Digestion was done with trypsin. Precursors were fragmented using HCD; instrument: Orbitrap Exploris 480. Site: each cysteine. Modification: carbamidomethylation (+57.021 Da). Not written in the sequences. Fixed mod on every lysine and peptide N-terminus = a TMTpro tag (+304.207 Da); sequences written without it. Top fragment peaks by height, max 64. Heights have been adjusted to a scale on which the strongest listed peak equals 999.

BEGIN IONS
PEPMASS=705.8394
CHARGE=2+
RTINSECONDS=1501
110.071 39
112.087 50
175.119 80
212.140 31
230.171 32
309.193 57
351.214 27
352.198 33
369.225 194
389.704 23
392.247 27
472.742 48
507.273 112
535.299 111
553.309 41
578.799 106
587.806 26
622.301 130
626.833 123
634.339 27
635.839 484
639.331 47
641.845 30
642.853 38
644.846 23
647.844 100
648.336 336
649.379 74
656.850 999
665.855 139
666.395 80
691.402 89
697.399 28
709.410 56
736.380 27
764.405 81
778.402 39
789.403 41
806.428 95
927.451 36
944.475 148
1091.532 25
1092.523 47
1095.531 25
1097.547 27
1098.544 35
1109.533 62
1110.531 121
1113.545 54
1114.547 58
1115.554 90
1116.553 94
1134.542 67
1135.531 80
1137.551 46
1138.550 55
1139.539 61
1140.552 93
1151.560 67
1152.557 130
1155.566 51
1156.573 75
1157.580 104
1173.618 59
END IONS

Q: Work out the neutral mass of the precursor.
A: Mass (neutral) 1409.664 Da, computed as (m/z − 1.00728) × 2.

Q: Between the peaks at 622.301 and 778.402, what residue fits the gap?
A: Between the peaks lies a gap of 156.101, matching arginine (R), for which the residue mass is 156.101.

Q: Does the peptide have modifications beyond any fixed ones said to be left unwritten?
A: Yes, as follows: phosphorylation on S6.

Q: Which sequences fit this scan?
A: SDDRPS(+79.97)PPR
Reliability: near certain

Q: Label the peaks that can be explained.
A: 112.087 is Imm-R-NH3, 175.119 is y(1), 351.214 is y(3)-H2O, 352.198 is y(3)-NH3, 369.225 is y(3), 389.704 is b(4)(2+), 392.247 is b(1), 472.742 is b(6)-H3PO4(2+), 507.273 is b(2), 535.299 is y(5)-H3PO4, 622.301 is b(3), 656.850 is precursor-H3PO4(2+), 691.402 is y(6)-H3PO4, 778.402 is b(4), 806.428 is y(7)-H3PO4, 944.475 is b(6)-H3PO4

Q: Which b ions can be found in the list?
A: b1, b2, b3 and b4.